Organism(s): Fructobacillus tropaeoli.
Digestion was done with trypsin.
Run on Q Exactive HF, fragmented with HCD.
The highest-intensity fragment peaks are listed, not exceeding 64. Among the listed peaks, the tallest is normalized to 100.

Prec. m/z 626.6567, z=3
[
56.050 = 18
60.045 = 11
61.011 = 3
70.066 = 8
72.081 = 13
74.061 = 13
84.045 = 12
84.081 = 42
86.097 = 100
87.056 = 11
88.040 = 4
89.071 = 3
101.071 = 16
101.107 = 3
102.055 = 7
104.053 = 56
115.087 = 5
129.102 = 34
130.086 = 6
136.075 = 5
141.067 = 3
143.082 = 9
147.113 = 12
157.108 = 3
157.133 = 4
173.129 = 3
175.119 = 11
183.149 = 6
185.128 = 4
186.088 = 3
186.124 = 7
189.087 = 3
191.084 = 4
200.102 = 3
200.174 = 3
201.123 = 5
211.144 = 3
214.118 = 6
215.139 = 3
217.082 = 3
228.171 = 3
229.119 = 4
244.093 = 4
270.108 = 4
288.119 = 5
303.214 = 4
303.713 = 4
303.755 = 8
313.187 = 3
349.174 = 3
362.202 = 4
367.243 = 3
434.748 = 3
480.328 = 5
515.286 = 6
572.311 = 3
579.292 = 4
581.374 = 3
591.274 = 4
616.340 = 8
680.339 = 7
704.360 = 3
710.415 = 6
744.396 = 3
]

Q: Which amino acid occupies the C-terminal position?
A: It is arginine (R).

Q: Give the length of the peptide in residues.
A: 16 residues in total.

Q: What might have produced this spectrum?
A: RPIITEASMAQTEM[Oxidation]KR
Assignment confidence: 0.98
Not ruled out: n/a

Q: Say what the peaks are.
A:
- 60.045: imm. S
- 70.066: imm. P
- 74.061: imm. T
- 84.045: imm. E-H2O
- 84.081: imm. K-NH3
- 86.097: imm. L/I
- 101.071: imm. Q
- 101.107: imm. K
- 102.055: imm. E
- 104.053: imm. M
- 157.108: y1-H2O
- 175.119: y1
- 270.108: internal-EAS-H2O
- 288.119: internal-EAS
- 303.214: y2
- 367.243: b3
- 434.748: b8^2
- 480.328: b4
- 579.292: y4
- 581.374: b5
- 616.340: y5-CH4SO
- 680.339: y5
- 710.415: b6
- 744.396: y6-CH4SO

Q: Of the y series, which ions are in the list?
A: y1, y2, y4 and y5.

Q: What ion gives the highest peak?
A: The peak at m/z 86.097 is the ion imm. L/I, which here means the immonium ion of leucine or isoleucine.

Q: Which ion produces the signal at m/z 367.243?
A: m/z 367.243 is due to b3, that is, the first 3 residues (RPI), charge 1+.

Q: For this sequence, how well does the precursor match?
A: From the calculated m/z, 626.6572, an error of -0.9 ppm follows.